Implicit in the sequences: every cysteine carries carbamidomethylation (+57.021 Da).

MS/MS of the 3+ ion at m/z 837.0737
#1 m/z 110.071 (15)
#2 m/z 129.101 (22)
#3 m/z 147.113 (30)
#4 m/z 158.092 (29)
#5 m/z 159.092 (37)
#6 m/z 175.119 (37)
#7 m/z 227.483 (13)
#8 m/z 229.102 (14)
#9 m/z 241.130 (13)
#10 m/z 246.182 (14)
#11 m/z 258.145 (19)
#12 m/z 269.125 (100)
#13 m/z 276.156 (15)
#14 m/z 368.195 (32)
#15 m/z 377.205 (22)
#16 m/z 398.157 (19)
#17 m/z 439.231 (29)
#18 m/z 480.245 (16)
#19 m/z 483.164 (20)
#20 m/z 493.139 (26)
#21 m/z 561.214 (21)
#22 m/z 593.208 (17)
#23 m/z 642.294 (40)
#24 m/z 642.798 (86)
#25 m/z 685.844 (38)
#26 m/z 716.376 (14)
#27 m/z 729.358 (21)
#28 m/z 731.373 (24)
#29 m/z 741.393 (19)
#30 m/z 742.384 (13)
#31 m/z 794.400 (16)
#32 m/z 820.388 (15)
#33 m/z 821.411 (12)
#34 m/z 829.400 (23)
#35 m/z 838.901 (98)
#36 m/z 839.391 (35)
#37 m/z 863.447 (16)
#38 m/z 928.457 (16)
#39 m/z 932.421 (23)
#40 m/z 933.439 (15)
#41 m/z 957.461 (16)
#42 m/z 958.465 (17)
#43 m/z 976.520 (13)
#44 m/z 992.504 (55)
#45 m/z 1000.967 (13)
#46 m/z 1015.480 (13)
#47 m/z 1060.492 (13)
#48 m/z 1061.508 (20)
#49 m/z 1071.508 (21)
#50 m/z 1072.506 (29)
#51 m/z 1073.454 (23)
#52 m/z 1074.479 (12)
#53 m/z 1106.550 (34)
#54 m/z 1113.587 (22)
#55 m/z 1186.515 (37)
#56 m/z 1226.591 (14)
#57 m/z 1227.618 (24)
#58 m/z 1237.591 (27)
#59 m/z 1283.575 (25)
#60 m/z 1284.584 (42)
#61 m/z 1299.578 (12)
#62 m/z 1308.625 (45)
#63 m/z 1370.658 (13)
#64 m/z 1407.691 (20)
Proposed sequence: KIDAAQNWLADPN[Deamidated]GGPEGEEQIR (30%) or KIDAAQN[Deamidated]WLADPNGGPEGEEQIR (10%)
Same sequence; the site is what is uncertain.
Precursor neutral mass: 2508.199 Da
Fragment assignments, taking the likeliest candidate:
#1 m/z 110.071 (15) (unassigned)
#2 m/z 129.101 (22) (unassigned)
#3 m/z 147.113 (30) (unassigned)
#4 m/z 158.092 (29) (y1-NH3)
#5 m/z 159.092 (37) (Imm-W)
#6 m/z 175.119 (37) (y1)
#7 m/z 227.483 (13) (unassigned)
#8 m/z 229.102 (14) (unassigned)
#9 m/z 241.130 (13) (unassigned)
#10 m/z 246.182 (14) (unassigned)
#11 m/z 258.145 (19) (unassigned)
#12 m/z 269.125 (100) (unassigned)
#13 m/z 276.156 (15) (unassigned)
#14 m/z 368.195 (32) (unassigned)
#15 m/z 377.205 (22) (unassigned)
#16 m/z 398.157 (19) (unassigned)
#17 m/z 439.231 (29) (unassigned)
#18 m/z 480.245 (16) (unassigned)
#19 m/z 483.164 (20) (unassigned)
#20 m/z 493.139 (26) (unassigned)
#21 m/z 561.214 (21) (unassigned)
#22 m/z 593.208 (17) (unassigned)
#23 m/z 642.294 (40) (y12(2+))
#24 m/z 642.798 (86) (unassigned)
#25 m/z 685.844 (38) (unassigned)
#26 m/z 716.376 (14) (unassigned)
#27 m/z 729.358 (21) (unassigned)
#28 m/z 731.373 (24) (y6)
#29 m/z 741.393 (19) (b7)
#30 m/z 742.384 (13) (unassigned)
#31 m/z 794.400 (16) (unassigned)
#32 m/z 820.388 (15) (unassigned)
#33 m/z 821.411 (12) (unassigned)
#34 m/z 829.400 (23) (unassigned)
#35 m/z 838.901 (98) (unassigned)
#36 m/z 839.391 (35) (unassigned)
#37 m/z 863.447 (16) (unassigned)
#38 m/z 928.457 (16) (unassigned)
#39 m/z 932.421 (23) (unassigned)
#40 m/z 933.439 (15) (unassigned)
#41 m/z 957.461 (16) (y8)
#42 m/z 958.465 (17) (y8 isotope)
#43 m/z 976.520 (13) (unassigned)
#44 m/z 992.504 (55) (unassigned)
#45 m/z 1000.967 (13) (unassigned)
#46 m/z 1015.480 (13) (unassigned)
#47 m/z 1060.492 (13) (unassigned)
#48 m/z 1061.508 (20) (unassigned)
#49 m/z 1071.508 (21) (y10)
#50 m/z 1072.506 (29) (y10 isotope)
#51 m/z 1073.454 (23) (unassigned)
#52 m/z 1074.479 (12) (unassigned)
#53 m/z 1106.550 (34) (unassigned)
#54 m/z 1113.587 (22) (unassigned)
#55 m/z 1186.515 (37) (y11)
#56 m/z 1226.591 (14) (unassigned)
#57 m/z 1227.618 (24) (unassigned)
#58 m/z 1237.591 (27) (unassigned)
#59 m/z 1283.575 (25) (y12)
#60 m/z 1284.584 (42) (unassigned)
#61 m/z 1299.578 (12) (unassigned)
#62 m/z 1308.625 (45) (unassigned)
#63 m/z 1370.658 (13) (unassigned)
#64 m/z 1407.691 (20) (unassigned)

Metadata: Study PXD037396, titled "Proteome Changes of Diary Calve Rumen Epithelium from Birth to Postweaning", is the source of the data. Species of origin: Bos taurus. Experimental condition: strain: Holstein; material: rumen epithelium. The sample was digested using trypsin. Fragment spectra were generated by HCD and measured on Q Exactive HF.